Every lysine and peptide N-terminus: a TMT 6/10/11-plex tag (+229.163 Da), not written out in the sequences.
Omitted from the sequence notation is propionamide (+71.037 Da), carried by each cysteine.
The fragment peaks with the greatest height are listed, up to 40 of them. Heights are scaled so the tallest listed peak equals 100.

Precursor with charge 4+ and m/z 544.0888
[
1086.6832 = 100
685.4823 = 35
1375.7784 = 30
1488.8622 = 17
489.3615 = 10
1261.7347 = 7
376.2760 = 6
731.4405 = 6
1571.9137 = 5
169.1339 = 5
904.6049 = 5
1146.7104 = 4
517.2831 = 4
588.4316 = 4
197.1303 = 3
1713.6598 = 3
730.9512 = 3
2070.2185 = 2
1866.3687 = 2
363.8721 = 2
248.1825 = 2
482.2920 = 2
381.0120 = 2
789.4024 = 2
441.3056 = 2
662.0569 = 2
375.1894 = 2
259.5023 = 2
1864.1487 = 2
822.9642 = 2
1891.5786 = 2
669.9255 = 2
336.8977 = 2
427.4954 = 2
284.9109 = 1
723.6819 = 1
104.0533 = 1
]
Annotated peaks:
376.2760 → y1 +K
489.3615 → y2 +L
588.4316 → y3 +V
685.4823 → y4 +P
904.6049 → b4
1146.7104 → b7 +GGQ
1261.7347 → b8 +D
1375.7784 → b9 +N
1488.8622 → b10 +I
169.1339 → int PV-CO
197.1303 → int PV
Likeliest peptide: AVFKGGQDNIPVLK
Confidence: 0.99
Alternative assignments: none
Molecular formula: C92[13C]12H172N21[15N]3O25 | Monoisotopic mass: 2172.3239 Da | Matched intensity: 45% | Bond coverage: 8 of 13 | Protein match: Sodium/potassium-transporting ATPase subunit alpha-3 (Atp1a3, Q6PIC6) | Location: 421-434 | Organism: Mus musculus | Stretches of unproven order: A1-K4, G5-Q7

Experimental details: Source organism: Mus musculus. Experimental condition: material: brain myelin; mixed conditions: wild type and FA2H knockout at 6, 13 and 17 months. Enzymatic digestion was performed using trypsin. Measured on LTQ Orbitrap Velos. Fragment peaks have been charge-reduced to 1+ wherever their charge could be determined.